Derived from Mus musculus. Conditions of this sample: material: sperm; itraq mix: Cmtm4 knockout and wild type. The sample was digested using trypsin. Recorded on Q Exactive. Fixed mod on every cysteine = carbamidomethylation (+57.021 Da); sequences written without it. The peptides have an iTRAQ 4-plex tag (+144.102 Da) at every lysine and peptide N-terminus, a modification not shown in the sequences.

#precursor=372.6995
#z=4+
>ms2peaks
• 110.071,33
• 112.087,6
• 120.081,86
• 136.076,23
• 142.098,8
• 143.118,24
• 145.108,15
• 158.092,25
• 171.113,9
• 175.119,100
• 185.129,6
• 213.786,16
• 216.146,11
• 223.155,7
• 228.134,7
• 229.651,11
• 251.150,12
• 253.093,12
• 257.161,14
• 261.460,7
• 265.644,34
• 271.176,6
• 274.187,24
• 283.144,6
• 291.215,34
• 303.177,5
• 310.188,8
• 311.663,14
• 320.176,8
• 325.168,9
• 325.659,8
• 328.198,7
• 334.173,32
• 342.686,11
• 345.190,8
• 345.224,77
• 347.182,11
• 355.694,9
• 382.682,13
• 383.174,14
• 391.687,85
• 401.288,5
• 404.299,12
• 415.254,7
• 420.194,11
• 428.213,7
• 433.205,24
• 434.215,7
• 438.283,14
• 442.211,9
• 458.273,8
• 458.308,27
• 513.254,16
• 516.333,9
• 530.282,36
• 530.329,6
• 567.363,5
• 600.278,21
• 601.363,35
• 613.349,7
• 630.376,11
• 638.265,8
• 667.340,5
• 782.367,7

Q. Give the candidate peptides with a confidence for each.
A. NRDHDTFLAVR - 0.99

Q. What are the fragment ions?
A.
175.12 → y(1)
120.08 → imm. F
391.69 → b(5)++
345.22 → y(3)
530.28 → b(3)
265.64 → b(3)++
110.07 → imm. H
334.17 → b(4)++
458.31 → y(4)
158.09 → y(1)-NH3
274.19 → y(2)
143.12 → internal-AV-CO
433.21 → b(6)-H2O++
513.25 → b(3)-NH3
145.11 → tag ion
257.16 → y(2)-NH3
383.17 → b(5)-NH3++
382.68 → b(5)-H2O++
253.09 → internal-DH
442.21 → b(6)++
171.11 → internal-AV
325.17 → b(4)-H2O++
325.66 → b(4)-NH3++
320.18 → y(8)+++
328.20 → y(3)-NH3
782.37 → b(5)
261.46 → b(5)+++
415.25 → b(2)
112.09 → imm. R-NH3
185.13 → internal-LA
667.34 → b(4)

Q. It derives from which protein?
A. Vesicular integral-membrane protein VIP36 (Lman2, Q9DBH5), residues 210 to 220.

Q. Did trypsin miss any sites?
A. The peptide has 1, after R2.

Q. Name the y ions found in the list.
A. y1, y2, y3, y4 and y8.